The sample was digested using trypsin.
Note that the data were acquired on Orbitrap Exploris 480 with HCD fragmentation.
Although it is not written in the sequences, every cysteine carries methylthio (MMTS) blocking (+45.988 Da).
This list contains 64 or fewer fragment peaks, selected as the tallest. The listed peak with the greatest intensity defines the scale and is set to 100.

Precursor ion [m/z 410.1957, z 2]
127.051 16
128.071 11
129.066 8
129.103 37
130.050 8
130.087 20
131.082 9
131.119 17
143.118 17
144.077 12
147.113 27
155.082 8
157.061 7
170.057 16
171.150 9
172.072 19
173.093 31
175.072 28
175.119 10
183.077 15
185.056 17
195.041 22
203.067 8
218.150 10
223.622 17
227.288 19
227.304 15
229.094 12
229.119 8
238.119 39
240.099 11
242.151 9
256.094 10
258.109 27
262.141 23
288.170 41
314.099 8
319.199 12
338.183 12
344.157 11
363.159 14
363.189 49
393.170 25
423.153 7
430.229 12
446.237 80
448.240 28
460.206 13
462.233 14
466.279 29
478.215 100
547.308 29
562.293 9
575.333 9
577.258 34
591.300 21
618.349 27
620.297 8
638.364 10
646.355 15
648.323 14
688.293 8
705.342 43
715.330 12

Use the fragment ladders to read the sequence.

Precursor: m/z 410.1957; charge: 2+; neutral mass: 818.377 Da.

The y series goes from the C-terminus, and its starting value is water plus a proton (19.018):
y1 147.113: +128.095 = K
y2 262.141: +115.028 = D
y3 363.189: +101.048 = T
y4 478.215: +115.026 = D
y5 591.300: +113.085 = L/I
y6 648.323: +57.023 = G
y7 705.342: +57.019 = G
Remainder from the last y ion to MH+: 114.04 = N

We read the b series from the N-terminus, starting from a proton (1.007):
b2 172.072: +171.065 = possibly G + N
b3 229.094: +57.022 = G

Match = NGGIDTDK, mass (calc.) = 818.377 Da. The steps do not tell L from I, so the letters chosen there are not shown by the ladders.

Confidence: high
Peak annotations: 129.103 -> y1-H2O | 130.087 -> y1-NH3 | 144.077 -> a2 | 147.113 -> y1 | 172.072 -> b2 | 229.094 -> b3 | 262.141 -> y2 | 363.189 -> y3 | 460.206 -> y4-H2O | 478.215 -> y4 | 591.300 -> y5 | 648.323 -> y6 | 705.342 -> y7